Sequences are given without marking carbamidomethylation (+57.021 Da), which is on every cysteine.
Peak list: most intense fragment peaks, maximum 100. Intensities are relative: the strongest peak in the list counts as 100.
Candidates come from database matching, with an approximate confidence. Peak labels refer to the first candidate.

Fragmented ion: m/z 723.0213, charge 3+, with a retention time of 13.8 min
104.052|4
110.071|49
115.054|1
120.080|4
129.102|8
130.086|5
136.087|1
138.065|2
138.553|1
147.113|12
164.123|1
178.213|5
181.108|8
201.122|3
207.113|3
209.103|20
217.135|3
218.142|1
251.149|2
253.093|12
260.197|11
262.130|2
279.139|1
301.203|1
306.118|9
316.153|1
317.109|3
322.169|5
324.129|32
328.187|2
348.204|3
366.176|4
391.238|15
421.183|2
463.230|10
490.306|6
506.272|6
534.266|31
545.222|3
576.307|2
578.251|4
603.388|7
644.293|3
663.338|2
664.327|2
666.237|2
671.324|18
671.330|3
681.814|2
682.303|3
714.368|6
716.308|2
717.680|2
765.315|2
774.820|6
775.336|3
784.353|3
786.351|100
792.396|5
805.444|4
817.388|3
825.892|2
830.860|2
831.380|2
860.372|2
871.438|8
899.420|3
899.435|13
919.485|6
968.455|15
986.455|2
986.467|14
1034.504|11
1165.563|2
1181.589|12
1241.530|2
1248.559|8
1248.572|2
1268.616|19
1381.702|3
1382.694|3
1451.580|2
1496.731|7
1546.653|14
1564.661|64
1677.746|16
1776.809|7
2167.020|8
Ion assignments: imm M at 104.052, imm H at 110.071, imm F at 120.080, y1-H2O+ at 129.102, y1-NH3+ at 130.086, y1+ at 147.113, a2+ at 181.108, internal LS at 201.122, b2+ at 209.103, internal LH at 251.149, internal HD at 253.093, y2+ at 260.197, b3-H2O+ at 306.118, internal DNS at 317.109, b3+ at 324.129, internal DLV at 328.187, internal PLH at 348.204, internal LHD at 366.176, y3+ at 391.238, b4+ at 421.183, internal DPLH at 463.230, y4+ at 490.306, a5+ at 506.272, b5+ at 534.266, y5+ at 603.388, b6+ at 671.324, b7+ at 786.351, y7+ at 805.444, y14++ at 817.388, b15-NH3++ at 830.860, a8+ at 871.438, b8+ at 899.435, y8+ at 919.485, b9-H2O+ at 968.455, b9+ at 986.467, y10+ at 1181.589, b11+ at 1248.559, y11+ at 1268.616, y12+ at 1381.702, y13+ at 1496.731, b14-H2O+ at 1546.653, b14+ at 1564.661, b15+ at 1677.746, b16+ at 1776.809
Peptide matches: {"HADPLHDLSFDNSDLVMLK": "99%"}
Elemental formula: C95H147N25O31S | Mass error: +0.2 ppm | Cleavages seen: 15 of 18 | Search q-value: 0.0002

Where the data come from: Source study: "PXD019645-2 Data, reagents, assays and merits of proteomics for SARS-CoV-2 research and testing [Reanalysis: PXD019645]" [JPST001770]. The protein sample was treated with trypsin for digestion. Data acquired on Orbitrap Fusion Lumos.